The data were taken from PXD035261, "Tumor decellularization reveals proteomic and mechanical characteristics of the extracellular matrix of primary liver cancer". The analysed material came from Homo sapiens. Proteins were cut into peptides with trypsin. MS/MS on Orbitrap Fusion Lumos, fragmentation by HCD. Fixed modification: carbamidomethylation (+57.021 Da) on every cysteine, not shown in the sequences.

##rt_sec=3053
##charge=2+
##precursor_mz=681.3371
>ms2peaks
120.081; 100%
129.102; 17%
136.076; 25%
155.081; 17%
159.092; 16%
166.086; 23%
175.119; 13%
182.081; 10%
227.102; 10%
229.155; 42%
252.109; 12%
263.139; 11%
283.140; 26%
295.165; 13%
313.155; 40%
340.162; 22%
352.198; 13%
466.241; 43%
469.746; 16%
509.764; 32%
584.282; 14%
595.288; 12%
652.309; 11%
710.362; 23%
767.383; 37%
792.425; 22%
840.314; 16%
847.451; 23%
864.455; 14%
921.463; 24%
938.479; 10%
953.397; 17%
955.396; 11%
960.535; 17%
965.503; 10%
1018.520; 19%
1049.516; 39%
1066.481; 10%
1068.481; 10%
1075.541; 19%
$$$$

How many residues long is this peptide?
12 residues long.

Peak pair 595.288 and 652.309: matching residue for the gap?
A gap of 57.021 fits glycine (G), residue mass 57.021.

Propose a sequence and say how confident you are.
ITHNPFGPGQFF 99%

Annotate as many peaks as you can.
F immonium at 120.081 | int. GP at 155.081 | y1 at 166.086 | int. HN at 252.109 | int. PGQ at 283.140 | y2 at 313.155 | int. GPGQ at 340.162 | b3 at 352.198 | b4 at 466.241 | int. PFGPGQ at 584.282 | y5 at 595.288 | y6 at 652.309 | b6 at 710.362 | b7 at 767.383 | b9 at 921.463 | b10 at 1049.516

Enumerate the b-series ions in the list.
b3, b4, b6, b7, b9 and b10.

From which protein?
Galectin-4 (LGALS4, P56470), residues 263 to 274.

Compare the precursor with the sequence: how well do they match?
Calculation gives m/z 681.3355, hence an error of +2.4 ppm.